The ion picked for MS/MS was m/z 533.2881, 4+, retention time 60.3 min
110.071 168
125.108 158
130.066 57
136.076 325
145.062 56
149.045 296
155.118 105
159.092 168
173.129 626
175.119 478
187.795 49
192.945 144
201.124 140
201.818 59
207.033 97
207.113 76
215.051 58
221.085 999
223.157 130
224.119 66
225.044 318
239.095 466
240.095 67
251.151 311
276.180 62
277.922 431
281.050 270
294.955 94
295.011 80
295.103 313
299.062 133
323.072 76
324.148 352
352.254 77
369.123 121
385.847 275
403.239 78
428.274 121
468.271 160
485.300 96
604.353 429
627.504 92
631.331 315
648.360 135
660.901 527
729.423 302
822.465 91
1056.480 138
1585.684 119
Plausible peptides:
1) LSGGGDWHIAYVLLYGPRR (0.99)
Chemical formula: C99H148N28O25 | Precursor mass error: +2.9 ppm | Observed mass: 2129.123 Da
Fragment annotation: 175.119 y(1), 428.274 y(3), 485.300 y(4), 648.360 y(5), 604.353 y(10)^2+, 403.239 y(10)^3+, 660.901 y(11)^2+, 729.423 y(12)^2+, 822.465 y(13)^2+, 201.124 b(2), 468.271 y(4)-17, 631.331 y(5)-17, 173.129 a(2), 145.062 int(SG), 223.157 int(HI-28), 251.151 int(HI), 324.148 int(WH), 110.071 H immonium, 136.076 Y immonium, 159.092 W immonium

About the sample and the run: This one is from Homo sapiens. For digestion, trypsin was used. The technique used to fragment the peptides was HCD.